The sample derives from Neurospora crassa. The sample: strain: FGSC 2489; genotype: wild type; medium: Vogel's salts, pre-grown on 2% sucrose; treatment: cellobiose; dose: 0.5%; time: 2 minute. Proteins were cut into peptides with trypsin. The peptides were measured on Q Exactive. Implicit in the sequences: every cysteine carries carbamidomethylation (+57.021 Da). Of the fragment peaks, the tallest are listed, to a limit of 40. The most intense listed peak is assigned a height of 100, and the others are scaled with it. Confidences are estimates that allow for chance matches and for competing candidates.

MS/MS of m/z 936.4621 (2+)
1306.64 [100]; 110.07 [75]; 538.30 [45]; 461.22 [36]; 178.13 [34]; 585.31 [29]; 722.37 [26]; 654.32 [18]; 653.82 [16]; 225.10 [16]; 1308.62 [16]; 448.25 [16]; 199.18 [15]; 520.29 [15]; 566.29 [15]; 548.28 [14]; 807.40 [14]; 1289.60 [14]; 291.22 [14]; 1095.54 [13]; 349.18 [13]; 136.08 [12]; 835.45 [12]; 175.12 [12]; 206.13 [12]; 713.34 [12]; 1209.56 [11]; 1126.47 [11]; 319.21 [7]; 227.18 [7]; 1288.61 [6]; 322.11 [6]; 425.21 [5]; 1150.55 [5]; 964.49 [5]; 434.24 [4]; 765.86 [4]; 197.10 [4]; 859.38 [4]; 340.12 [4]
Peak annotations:
  175.12 y1+
  349.18 y3+
  448.25 y4+
  585.31 y5+
  722.37 y6+
  835.45 y7+
  964.49 y8+
  1095.54 y9+
  548.28 y9++
  1209.56 y10+
  1306.64 y11+
  653.82 y11++
  765.86 y13++
  227.18 b2+
  566.29 b5+
  1150.55 b10+
  1288.61 y11-H2O+
  1289.60 y11-NH3+
  713.34 y12-H2O++
  199.18 a2+
  538.30 a5+
  197.10 internal SH-CO
  225.10 internal SH
  322.11 internal DSH-H2O
  340.12 internal DSH
  110.07 H immonium
  654.32 y11++ isotope
Putative peptide: LIDSHPNMELHHVSSR, 0.99
Formula: C79H126N26O25S
Theoretical neutral mass: 1870.9108 Da
Intensity explained: 74%
Backbone bonds with an ion: 12 of 15
Protein: Protein arg-6, mitochondrial (arg-6, P54898)
Location: 571-586
Taxon: Neurospora crassa
Residues whose order the peaks leave open: S4-H5